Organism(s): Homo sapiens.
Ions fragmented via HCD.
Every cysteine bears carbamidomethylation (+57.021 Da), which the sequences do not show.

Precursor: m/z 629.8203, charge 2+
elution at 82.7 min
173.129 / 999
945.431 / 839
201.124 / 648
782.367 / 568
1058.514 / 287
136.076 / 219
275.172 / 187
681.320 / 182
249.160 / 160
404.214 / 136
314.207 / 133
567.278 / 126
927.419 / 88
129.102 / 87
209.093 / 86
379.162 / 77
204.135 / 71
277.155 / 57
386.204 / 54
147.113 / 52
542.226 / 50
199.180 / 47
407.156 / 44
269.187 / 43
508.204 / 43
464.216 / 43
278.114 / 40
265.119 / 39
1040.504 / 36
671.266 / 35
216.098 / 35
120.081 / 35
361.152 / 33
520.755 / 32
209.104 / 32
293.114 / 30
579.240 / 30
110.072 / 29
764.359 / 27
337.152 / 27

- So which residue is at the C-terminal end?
  Lysine (K).

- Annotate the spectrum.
  129.102 [y1-H2O]; 136.076 [imm. Y]; 147.113 [y1]; 173.129 [a2]; 201.124 [b2]; 204.135 [y2]; 216.098 [internal-TN]; 249.160 [internal-IY-CO]; 265.119 [internal-YT]; 275.172 [y3]; 277.155 [internal-IY]; 278.114 [internal-NY]; 293.114 [internal-YE]; 314.207 [b3]; 361.152 [internal-YTN-H2O]; 379.162 [internal-YTN]; 386.204 [y4-H2O]; 404.214 [y4]; 407.156 [internal-NYE]; 464.216 [y8-H2O++]; 508.204 [internal-TNYE]; 520.755 [y9-H2O++]; 542.226 [internal-YTNY]; 567.278 [y5]; 681.320 [y6]; 764.359 [y7-H2O]; 782.367 [y7]; 927.419 [y8-H2O]; 945.431 [y8]; 1040.504 [y9-H2O]; 1058.514 [y9]

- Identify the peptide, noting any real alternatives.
  1. SLIYTNYEAGK - near certain

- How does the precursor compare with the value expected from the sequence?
  The calculated m/z comes out at 629.8193, for an error of +1.5 ppm.

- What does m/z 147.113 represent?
  The signal at m/z 147.113 is annotated y1: the last residue (K), charge 1+.

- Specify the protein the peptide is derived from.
  Glutathione S-transferase P (GSTP1, P09211), residues 106 to 116.